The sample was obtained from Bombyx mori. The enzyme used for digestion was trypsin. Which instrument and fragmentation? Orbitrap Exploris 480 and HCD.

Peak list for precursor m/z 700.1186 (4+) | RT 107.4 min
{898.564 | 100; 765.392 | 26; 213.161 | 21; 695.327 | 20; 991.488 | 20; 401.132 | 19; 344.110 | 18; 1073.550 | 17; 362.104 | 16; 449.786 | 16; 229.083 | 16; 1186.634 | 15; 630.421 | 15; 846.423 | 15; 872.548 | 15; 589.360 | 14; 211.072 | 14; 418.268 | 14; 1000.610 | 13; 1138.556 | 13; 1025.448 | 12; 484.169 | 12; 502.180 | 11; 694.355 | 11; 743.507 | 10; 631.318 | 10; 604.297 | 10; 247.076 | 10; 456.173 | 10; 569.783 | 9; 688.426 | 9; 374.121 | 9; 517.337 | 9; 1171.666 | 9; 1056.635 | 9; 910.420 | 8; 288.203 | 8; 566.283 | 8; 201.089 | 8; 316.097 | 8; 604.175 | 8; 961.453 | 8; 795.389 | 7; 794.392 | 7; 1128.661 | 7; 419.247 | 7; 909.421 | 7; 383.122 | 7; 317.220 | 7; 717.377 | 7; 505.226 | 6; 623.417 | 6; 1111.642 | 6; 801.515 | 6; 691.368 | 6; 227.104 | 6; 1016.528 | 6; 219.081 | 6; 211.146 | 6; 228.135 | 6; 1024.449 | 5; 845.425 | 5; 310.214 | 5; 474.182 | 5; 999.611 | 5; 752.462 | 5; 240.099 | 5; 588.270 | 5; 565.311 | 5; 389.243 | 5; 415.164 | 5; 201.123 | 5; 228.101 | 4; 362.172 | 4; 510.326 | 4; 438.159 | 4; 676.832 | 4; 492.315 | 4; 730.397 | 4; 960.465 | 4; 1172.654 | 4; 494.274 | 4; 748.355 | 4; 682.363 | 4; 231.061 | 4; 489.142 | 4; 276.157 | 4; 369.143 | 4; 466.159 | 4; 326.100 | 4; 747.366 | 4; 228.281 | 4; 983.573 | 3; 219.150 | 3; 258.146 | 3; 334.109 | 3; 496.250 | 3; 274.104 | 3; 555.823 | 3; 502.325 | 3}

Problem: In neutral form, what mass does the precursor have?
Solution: Subtract 1.00728 from the m/z and multiply the result by 4: 2796.445 Da.

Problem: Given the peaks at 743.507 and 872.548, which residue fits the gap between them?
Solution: Taking the difference yields 129.041, in agreement with glutamate (E), residue mass 129.043.

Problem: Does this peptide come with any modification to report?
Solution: Nope.

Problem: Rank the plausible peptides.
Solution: TAAIHAEAPEFVDMSVQQEILVTGIK
Estimated confidence: near certain

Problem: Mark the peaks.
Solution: y4-NH3++ (201.123) | internal VTG (258.146) | internal DMS-H2O (316.097) | y3 (317.220) | internal DMS (334.109) | internal FVD (362.172) | y4 (418.268) | b5 (494.274) | b10++ (496.250) | y5 (517.337) | b6 (565.311) | b11++ (569.783) | internal PEFVD (588.270) | y6 (630.421) | b13++ (676.832) | b7 (694.355) | y7 (743.507) | b8 (765.392) | y8 (872.548) | y9-NH3 (983.573) | b10 (991.488) | y9 (1000.610) | y10-NH3 (1111.642) | y10 (1128.661) | b11 (1138.556)
Probable co-eluting peptide: LVLGGLEIVGDDAK, 2+, precursor 699.90. Ions: b2 (213.161) | y5 (505.226) | y6 (604.297) | y7 (717.377) | y8 (846.423) | y10 (1016.528) | y11 (1073.550) | y12 (1186.634)